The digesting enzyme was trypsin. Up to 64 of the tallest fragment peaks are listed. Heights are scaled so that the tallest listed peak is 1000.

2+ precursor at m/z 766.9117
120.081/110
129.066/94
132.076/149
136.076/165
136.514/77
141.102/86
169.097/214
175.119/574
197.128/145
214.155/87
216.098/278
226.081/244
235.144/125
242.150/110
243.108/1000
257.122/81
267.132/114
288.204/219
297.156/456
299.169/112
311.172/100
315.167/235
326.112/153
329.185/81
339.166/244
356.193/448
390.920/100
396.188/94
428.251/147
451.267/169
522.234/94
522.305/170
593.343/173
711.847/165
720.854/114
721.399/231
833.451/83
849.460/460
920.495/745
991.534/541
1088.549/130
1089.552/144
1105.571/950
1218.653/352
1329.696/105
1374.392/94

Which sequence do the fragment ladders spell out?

Charge 2+ and m/z 766.9117 put the neutral mass of the precursor at 1531.809 Da.

y ladder, starting at 19.018 for water plus a proton, read from the C-terminus:
y1 175.119: +156.101 = R
y2 288.204: +113.085 = L/I
y3 451.267: +163.063 = Y
y4 522.305: +71.038 = A
y5 593.343: +71.038 = A
y6 721.399: +128.056 = Q
y7 849.460: +128.061 = Q
y8 920.495: +71.035 = A
y9 991.534: +71.039 = A
y10 1105.571: +114.037 = N
y11 1218.653: +113.082 = L/I
Step from the final y ion to the whole peptide (MH+): 314.16 = possibly K + W

From the N-terminus, the b series, with one proton (1.007) as its origin:
b ion 315.167: +314.160 = possibly K + W
b ion 428.251: +113.084 = L/I

These steps get as far as [314.160 Da]LNAAQQAAYLR, leaving the gaps open. L = Leu or Ile.

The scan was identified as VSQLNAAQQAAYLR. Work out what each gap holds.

314.160: VSQ, 314.159 by calculation
Whole peptide: calculated 1531.811 Da, measured 1531.809.

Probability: 0.99
Peak identities: 136.076 is Y immonium, 169.097 is b2-H2O, 175.119 is y1, 214.155 is QL-CO internal, 216.098 is SQ internal, 242.150 is QL internal, 288.204 is y2, 297.156 is b3-H2O, 299.169 is LNA internal, 311.172 is SQL-H2O internal, 315.167 is b3, 329.185 is SQL internal, 356.193 is QLN internal, 428.251 is b4, 451.267 is y3, 522.305 is y4, 593.343 is y5, 721.399 is y6, 849.460 is y7, 920.495 is y8, 991.534 is y9, 1088.549 is y10-NH3, 1089.552 is y10-NH3 isotope, 1105.571 is y10, 1218.653 is y11, 1329.696 is y12-NH3